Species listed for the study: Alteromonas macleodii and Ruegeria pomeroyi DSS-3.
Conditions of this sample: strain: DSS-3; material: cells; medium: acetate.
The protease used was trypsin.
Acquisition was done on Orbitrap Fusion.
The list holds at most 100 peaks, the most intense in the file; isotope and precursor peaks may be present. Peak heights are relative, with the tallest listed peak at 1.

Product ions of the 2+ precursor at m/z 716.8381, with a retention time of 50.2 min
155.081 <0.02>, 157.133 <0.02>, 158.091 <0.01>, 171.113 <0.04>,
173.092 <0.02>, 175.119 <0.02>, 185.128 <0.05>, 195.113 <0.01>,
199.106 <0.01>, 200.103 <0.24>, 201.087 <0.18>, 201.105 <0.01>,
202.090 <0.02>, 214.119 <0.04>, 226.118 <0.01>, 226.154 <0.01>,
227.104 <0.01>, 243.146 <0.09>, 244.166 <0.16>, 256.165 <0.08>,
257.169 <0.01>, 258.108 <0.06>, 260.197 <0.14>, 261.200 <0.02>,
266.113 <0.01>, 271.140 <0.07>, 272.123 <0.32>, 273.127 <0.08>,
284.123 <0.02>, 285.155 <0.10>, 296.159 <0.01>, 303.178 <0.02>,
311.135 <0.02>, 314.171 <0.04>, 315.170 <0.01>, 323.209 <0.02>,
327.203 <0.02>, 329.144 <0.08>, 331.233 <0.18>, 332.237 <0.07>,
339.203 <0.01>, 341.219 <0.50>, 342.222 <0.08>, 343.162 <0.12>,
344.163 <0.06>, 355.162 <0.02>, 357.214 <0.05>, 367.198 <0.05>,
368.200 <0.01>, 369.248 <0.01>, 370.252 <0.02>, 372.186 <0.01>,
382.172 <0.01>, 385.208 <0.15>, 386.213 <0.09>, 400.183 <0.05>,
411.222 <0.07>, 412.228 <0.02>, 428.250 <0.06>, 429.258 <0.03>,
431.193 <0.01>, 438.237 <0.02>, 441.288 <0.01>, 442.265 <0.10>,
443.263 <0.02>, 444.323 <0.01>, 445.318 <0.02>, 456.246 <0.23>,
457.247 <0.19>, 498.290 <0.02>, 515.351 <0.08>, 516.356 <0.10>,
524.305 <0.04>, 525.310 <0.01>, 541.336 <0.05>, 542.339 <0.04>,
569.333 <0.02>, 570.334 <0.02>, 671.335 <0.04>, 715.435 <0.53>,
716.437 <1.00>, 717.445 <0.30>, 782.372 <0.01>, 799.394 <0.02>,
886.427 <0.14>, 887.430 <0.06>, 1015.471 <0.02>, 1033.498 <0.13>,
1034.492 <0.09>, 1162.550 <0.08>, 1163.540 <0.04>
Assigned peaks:
244.166,y2+
341.219,y3+
442.265,y4+
671.335,y6+
799.394,y7+
886.427,y8+
1033.498,y9+
200.103,b3+
271.140,b4+
400.183,b5+
226.154,y2-H2O+
323.209,y3-H2O+
782.372,y7-NH3+
382.172,b5-H2O+
243.146,a4+
372.186,a5+
258.108,GAE internal
296.159,TPP internal
329.144,AGAE internal
201.105,b3+ iso1
342.222,y3+ iso1
887.430,y8+ iso1
Proposed sequence: AAGAEFSQNDTPPK (almost certain)
Elemental formula: C61H93N17O23
Calculated monoisotopic mass: 1431.6630 Da
Cleavages seen: 9 of 13
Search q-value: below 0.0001
Protein match: Transcription antitermination protein NusB (nusB, Q5LSK4)
Position in protein: 108-121
Protein's organism: Ruegeria pomeroyi
Order not fixed by the main ion series: A1-G3, N9-D10, P13-K14